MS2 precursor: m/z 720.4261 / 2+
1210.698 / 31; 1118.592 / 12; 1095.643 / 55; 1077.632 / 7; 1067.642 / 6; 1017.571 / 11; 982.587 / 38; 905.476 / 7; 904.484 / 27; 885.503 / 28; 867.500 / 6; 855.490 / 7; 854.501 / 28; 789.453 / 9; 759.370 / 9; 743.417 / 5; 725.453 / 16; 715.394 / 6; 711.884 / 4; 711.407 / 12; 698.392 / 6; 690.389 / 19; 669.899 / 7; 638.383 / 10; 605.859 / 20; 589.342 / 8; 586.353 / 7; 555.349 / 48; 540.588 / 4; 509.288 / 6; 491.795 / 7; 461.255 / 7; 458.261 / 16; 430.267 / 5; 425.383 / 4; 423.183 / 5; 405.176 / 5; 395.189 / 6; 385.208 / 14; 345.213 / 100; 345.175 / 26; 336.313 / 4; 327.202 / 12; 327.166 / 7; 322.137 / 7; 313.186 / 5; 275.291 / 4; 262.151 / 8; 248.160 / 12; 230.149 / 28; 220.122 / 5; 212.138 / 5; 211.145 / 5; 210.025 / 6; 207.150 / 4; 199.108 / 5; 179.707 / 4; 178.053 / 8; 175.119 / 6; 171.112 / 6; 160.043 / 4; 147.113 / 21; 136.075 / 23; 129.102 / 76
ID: TKDIKEGIPLPTK, almost certain
PTMs: none | Share of listed intensity explained: 69% | Stretches of unproven order: G7-I8, P9-L10
Annotated peaks:
y1-H2O	129.102
y1	147.113
int. GI	171.112
int. PT	199.108
int. IP	211.145
b2-H2O	212.138
b2	230.149
y2	248.160
b3-H2O	327.166
y3-H2O	327.202
b3	345.175
y3	345.213
a4	430.267
b4	458.261
y9^2+	491.795
y5	555.349
b5	586.353
y11^2+	605.859
y12^2+	669.899
b6	715.394
y7	725.453
y8	854.501
b8-H2O	867.500
b8	885.503
y9	982.587
a10	1067.642
b10-H2O	1077.632
b10	1095.643
y11	1210.698

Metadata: The study covers Homo sapiens and Mus musculus. Digestion protease: trypsin. Instrument used: Q Exactive.